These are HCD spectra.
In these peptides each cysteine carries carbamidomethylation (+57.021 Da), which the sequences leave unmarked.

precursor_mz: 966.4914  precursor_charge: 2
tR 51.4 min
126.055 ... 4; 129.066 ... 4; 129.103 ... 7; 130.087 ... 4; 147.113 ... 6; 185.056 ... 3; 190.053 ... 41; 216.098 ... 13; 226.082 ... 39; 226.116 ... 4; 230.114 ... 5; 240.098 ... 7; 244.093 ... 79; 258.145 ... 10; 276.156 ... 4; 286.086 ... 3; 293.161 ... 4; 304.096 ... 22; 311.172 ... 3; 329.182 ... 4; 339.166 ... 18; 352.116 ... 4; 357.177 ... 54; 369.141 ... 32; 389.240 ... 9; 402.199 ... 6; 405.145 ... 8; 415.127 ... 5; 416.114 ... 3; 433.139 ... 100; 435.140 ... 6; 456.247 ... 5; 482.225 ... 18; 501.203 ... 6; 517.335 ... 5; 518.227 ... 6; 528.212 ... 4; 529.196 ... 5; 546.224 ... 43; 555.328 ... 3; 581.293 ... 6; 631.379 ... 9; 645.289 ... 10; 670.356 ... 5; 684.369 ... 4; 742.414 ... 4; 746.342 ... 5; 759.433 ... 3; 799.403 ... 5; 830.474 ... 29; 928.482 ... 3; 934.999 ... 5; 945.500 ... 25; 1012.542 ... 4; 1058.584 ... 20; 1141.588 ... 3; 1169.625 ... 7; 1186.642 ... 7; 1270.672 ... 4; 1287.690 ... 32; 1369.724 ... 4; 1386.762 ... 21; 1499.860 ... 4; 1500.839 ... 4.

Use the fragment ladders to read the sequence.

Precursor: m/z 966.4914; charge: 2+; neutral mass: 1930.968 Da.

From a start of water plus a proton (19.018), the y ions read from the C-terminal end:
y1 147.113: +128.095 = K
y2 276.156: +129.043 = E
y3 389.240: +113.084 = L/I
y4 517.335: +128.095 = K
y5 631.379: +114.044 = N
y6 759.433: +128.054 = Q
y7 830.474: +71.041 = A
y8 945.500: +115.026 = D
y9 1058.584: +113.084 = L/I
y10 1186.642: +128.058 = Q
y11 1287.690: +101.048 = T
y12 1386.762: +99.072 = V
Subtract the last y ion from the whole peptide (MH+): 545.21 = a gap that this step does not resolve

b ions, from the N-terminus, starting at a proton (1.007):
b1 190.053: +189.046 = M(+15.99) with the terminal +42.01
b2 304.096: +114.043 = N
b3 433.139: +129.043 = E
b4 546.224: +113.085 = L/I
b5 645.289: +99.065 = V
b6 746.342: +101.053 = T

The spectrum matches [Acetyl]-M[Oxidation]NEIVTQIDAQNKLEK, whose calculated mass is 1930.967 Da. Caveat: nothing in these steps tells L from I.

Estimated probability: 99%
Peaks accounted for: 147.113 is y1; 276.156 is y2; 389.240 is y3; 517.335 is y4; 631.379 is y5; 759.433 is y6; 830.474 is y7; 945.500 is y8; 1058.584 is y9; 1186.642 is y10; 1287.690 is y11; 1386.762 is y12; 190.053 is b1; 304.096 is b2; 433.139 is b3; 546.224 is b4; 645.289 is b5; 746.342 is b6; 129.103 is y1-H2O; 130.087 is y1-NH3; 258.145 is y2-H2O; 742.414 is y6-NH3; 928.482 is y8-NH3; 1169.625 is y10-NH3; 1270.672 is y11-NH3; 1369.724 is y12-NH3; 240.098 is b2-CH4SO; 286.086 is b2-H2O; 369.141 is b3-CH4SO; 415.127 is b3-H2O; 416.114 is b3-NH3; 482.225 is b4-CH4SO; 528.212 is b4-H2O; 529.196 is b4-NH3; 581.293 is b5-CH4SO; 405.145 is a3; 518.227 is a4; 216.098 is internal NE-CO; 226.082 is internal NE-H2O; 230.114 is internal TQ; 244.093 is internal NE; 311.172 is internal VTQ-H2O; 329.182 is internal VTQ; 339.166 is internal NEI-H2O; 357.177 is internal NEI; 456.247 is internal NEIV